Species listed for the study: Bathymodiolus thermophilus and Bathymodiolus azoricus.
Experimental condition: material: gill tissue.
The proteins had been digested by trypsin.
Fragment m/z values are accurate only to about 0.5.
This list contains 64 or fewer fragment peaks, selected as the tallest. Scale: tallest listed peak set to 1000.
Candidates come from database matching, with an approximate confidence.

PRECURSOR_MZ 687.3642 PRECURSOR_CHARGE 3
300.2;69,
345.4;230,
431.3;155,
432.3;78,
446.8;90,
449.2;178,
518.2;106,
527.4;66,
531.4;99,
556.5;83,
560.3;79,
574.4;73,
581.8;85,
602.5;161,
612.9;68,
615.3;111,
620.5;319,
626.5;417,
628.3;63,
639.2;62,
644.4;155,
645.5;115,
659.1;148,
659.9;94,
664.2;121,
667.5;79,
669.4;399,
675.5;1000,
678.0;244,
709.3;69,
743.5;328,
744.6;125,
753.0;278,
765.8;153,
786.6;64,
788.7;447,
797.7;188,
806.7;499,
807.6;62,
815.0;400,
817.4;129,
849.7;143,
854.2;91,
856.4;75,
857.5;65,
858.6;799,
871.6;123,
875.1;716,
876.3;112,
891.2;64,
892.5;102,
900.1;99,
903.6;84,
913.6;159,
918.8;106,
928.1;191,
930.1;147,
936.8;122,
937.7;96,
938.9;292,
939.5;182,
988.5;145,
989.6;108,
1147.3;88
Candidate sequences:
- STEMPSVMNGLGIVIVSTPK 0.99
Mass error: +0.7 ppm
Bonds covered: 8 of 19
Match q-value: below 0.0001
Measured neutral mass: 2059.071 Da
Explained peaks:
m/z 300.2: b3-H2O
m/z 345.4: y3
m/z 431.3: b4-H2O
m/z 449.2: b4
m/z 531.4: y5
m/z 574.4: b11++
m/z 615.3: b6-H2O
m/z 626.5: y6-H2O
m/z 644.4: y6
m/z 743.5: y7
m/z 744.6: y7 isotope
m/z 765.8: b15++
m/z 797.7: y16-H2O++
m/z 806.7: y16++
m/z 815.0: b16++
m/z 849.7: b17-H2O++
m/z 858.6: b17++
m/z 900.1: b18-H2O++
m/z 913.6: y9
m/z 936.8: y18++